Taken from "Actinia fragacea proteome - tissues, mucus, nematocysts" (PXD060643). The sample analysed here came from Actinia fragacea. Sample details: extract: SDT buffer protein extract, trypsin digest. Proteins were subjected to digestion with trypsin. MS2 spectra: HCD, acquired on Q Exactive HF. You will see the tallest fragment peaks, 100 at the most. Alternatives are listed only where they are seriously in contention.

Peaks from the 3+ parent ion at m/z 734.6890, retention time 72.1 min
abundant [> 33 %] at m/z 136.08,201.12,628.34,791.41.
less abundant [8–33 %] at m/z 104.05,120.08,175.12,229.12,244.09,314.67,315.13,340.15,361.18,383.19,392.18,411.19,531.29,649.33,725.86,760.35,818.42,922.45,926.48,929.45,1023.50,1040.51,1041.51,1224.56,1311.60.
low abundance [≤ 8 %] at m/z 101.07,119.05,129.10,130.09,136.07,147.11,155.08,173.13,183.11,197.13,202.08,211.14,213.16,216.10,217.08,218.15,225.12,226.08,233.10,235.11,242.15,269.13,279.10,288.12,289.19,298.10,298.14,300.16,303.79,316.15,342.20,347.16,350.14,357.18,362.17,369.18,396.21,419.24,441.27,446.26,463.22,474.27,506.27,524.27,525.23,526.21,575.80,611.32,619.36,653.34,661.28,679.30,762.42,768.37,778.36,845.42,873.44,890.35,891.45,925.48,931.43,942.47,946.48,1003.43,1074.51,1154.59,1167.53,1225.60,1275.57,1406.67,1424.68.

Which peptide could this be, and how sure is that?
DLYAN(deam)TVLSGGSTMYPGIADR (0.95)

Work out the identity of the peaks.
y6 (628.34) | Imm-Y (136.08) | a2 (201.12) | y7 (791.41) | y6^2 (314.67) | b2 (229.12) | y1 (175.12) | y8 (922.45) | y5 (531.29) | Imm-M (104.05) | b3 (392.18) | b7-18 (760.35) | y13 (1311.60) | y3 (361.18) | y9 (1023.50) | y12 (1224.56) | b4 (463.22) | internal YAN(deam) (350.14) | internal YA (235.11) | b7 (778.36) | y14 (1424.68) | y7^2 (396.21) | b8-18 (873.44) | b6 (679.30) | internal IAD (300.16) | internal SGG (202.08) | internal N(deam)TV-18 (298.14) | y4 (474.27) | internal AN(deam)T (288.12) | b11-18 (1074.51) | y6-17 (611.32) | internal N(deam)TV (316.15) | internal GIA (242.15) | internal GIAD (357.18) | internal N(deam)T (217.08) | internal VL (213.16) | internal PG (155.08) | b6-18 (661.28) | b8 (891.45) | internal TM (233.10) | y14-18 (1406.67)